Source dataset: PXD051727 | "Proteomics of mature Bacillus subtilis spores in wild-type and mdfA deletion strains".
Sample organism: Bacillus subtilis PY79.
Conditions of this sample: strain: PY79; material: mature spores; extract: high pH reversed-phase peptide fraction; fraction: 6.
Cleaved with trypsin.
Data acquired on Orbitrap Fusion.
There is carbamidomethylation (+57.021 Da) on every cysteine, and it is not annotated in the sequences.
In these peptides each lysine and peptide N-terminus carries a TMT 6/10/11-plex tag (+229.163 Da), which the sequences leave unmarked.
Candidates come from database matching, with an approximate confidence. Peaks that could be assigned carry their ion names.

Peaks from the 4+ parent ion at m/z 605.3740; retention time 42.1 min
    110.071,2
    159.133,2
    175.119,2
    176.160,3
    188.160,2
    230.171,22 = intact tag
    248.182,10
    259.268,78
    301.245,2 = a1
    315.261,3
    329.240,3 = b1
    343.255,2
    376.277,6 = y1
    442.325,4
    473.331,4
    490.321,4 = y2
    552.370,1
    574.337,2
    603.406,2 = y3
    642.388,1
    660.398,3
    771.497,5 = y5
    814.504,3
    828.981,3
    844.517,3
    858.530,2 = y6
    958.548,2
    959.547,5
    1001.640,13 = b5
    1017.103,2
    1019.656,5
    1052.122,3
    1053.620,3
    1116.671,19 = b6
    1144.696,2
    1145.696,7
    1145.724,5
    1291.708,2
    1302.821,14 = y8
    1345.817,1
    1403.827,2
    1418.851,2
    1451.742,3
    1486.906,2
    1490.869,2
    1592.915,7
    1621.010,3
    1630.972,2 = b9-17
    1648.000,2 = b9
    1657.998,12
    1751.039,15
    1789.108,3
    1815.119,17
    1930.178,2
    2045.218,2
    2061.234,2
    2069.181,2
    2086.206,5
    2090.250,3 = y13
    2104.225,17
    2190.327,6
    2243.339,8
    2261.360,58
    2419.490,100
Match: VSKVEN[+0.9840]SKSPALNK (90%)
Modifications: deamidation on N6
Error: +0.2 ppm
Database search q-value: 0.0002
Species: Bacillus subtilis
Observed mass: 2417.467 Da
Order taken from the database: S2-E5, S7-K8, P10-A11